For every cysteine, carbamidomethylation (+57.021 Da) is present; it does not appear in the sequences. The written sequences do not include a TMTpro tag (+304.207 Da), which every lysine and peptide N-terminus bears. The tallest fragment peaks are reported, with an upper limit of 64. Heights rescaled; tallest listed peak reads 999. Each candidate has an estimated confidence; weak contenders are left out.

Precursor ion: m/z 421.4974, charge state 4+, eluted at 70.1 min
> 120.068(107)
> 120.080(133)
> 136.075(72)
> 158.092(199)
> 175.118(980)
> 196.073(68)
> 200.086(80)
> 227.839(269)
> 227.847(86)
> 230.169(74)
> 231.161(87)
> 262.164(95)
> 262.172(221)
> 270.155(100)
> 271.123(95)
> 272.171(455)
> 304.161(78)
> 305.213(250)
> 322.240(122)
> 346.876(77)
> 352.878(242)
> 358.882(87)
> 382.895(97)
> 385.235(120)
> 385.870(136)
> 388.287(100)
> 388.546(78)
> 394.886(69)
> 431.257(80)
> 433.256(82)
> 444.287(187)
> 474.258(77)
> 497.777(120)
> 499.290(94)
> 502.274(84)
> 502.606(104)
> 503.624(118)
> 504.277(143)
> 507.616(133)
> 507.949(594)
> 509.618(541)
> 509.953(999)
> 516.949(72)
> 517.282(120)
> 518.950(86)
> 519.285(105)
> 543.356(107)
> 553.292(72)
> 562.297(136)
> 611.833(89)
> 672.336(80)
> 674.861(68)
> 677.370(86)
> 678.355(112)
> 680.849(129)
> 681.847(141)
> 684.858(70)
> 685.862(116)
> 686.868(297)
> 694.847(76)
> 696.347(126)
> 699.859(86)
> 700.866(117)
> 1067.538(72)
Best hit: RVEEEKER
Estimated confidence: very strong
Runners-up: none found
Modified residues: only the fixed ones
Calculated mass: 1681.9608 Da
Precursor mass error: -0.2 ppm
Matched intensity: 23%
Protein's organism: Homo sapiens
Order not fixed by the main ion series: none
Peak assignments: y1 (175.118), cleaved tag (305.213), y1-NH3 (158.092), y6 2+ (562.297), y5 2+ (497.777), b7 3+ (503.624), b2-NH3 (543.356), y7 2+ (611.833), b1 2+ (231.161), y4 2+ (433.256), y2 (304.161), b5 2+ (474.258), y6-H2O 2+ (553.292)

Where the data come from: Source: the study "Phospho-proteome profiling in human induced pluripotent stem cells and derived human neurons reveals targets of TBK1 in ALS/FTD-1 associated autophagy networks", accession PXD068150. organism=Homo sapiens. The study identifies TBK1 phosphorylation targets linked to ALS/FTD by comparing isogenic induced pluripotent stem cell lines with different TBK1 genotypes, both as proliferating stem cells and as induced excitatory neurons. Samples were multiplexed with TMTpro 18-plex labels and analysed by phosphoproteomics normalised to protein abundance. Sample details: method: TMTpro 18-plex, Orbitrap HCD MS2. The peptides result from digestion with trypsin. Peptides were fragmented with HCD.